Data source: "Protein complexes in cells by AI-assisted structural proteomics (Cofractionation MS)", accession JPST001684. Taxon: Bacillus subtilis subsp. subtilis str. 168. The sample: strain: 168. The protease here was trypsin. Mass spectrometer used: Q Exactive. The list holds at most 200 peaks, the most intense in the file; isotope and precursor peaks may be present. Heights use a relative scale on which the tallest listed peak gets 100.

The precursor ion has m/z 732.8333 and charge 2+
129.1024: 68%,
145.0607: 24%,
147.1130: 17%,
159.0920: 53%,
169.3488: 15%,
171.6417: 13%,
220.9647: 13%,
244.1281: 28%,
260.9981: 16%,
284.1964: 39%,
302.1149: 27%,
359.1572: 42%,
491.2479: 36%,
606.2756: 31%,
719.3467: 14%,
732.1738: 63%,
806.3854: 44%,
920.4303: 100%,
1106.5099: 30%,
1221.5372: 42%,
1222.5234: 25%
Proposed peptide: SGVDWNSLDGSEAK
Probability correct: 0.99
Modifications: none
Elemental formula: C61H93N17O25
Calculated monoisotopic mass: 1463.6529 Da
Bonds covered: 9 of 13
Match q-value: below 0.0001
Precursor neutral mass: 1463.652 Da
Peak identities:
m/z 920.4303: y9
m/z 129.1024: y1-H2O
m/z 159.0920: immonium W
m/z 806.3854: y8
m/z 359.1572: b4
m/z 1221.5372: y11
m/z 491.2479: y5
m/z 606.2756: y6
m/z 1106.5099: y10
m/z 244.1281: b3
m/z 302.1149: DW internal
m/z 145.0607: b2
m/z 147.1130: y1
m/z 719.3467: y7